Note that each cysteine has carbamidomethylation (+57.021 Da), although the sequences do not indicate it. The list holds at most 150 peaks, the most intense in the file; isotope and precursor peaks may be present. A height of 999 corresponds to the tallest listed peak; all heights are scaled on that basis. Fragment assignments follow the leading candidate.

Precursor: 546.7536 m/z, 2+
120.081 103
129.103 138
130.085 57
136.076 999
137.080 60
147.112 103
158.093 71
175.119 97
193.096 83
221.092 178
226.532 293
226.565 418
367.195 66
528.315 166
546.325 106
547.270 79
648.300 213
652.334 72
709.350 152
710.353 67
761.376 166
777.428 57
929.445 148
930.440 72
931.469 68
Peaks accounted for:
ion	m/z
y1-H2O+	129.103
y1-NH3+	130.085
imm(Y)	136.076
imm(Y) M+1	137.080
y1+	147.112
a2+	193.096
b2+	221.092
y3+	367.195
y6+	652.334
y7+	709.350
y7+ M+1	710.353
y9+	929.445
ID: YGYGAVDGYK
Confidence: confident
Next best: -
Mods: none; Calculated mass: 1091.4924 Da; Stretches of unproven order: A5-D7, G8-Y9

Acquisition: Sample from Fomitopsis pinicola. The digest was prepared with trypsin. These spectra were measured on Orbitrap Exploris 480.